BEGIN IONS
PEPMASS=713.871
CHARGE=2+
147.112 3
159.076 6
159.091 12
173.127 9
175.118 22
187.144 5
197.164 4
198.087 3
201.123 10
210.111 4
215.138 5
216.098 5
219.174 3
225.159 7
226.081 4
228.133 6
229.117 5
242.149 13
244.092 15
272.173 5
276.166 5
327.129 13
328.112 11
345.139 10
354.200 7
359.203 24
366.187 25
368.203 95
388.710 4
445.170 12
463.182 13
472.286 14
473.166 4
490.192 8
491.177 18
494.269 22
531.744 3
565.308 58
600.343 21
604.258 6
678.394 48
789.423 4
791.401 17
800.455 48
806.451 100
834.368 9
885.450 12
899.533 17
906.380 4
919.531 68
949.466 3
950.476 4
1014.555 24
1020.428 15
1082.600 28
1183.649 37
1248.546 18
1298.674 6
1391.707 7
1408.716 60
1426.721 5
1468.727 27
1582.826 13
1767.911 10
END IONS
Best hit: QDTYLQIAAFTR
Reliability: confident
PTMs: none; Formula: C64H99N17O20; Matched intensity: 46%; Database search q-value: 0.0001; From protein: Apolipoprotein A-V (APOA5, Q6Q788); Position in protein: 290-301; Species: Homo sapiens
What each peak is: y1 (175.12) | y2 (276.17) | y4 (494.27) | y5 (565.31) | y6 (678.39) | y7 (806.45) | y8 (919.53) | y9 (1082.60) | y10 (1183.65) | y11 (1298.67) | b2 (244.09) | b3 (345.14) | y7-NH3 (789.42) | b2-H2O (226.08) | b3-H2O (327.13) | b3-NH3 (328.11) | b4-H2O (490.19) | b4-NH3 (491.18) | b5-NH3 (604.26) | a2 (216.10) | prec (1426.72) | internal LQ (242.15)

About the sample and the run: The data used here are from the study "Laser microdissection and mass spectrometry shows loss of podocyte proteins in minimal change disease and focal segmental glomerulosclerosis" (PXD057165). Organism(s): Homo sapiens. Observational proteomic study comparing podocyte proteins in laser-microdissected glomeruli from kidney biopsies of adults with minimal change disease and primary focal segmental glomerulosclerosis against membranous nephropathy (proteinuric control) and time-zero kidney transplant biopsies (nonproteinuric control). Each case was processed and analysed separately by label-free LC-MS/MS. The sample: material: kidney glomeruli (laser-microdissected, FFPE biopsy); clinical group: membranous nephropathy. Enzymatic digestion was performed using trypsin. MS used: Q Exactive.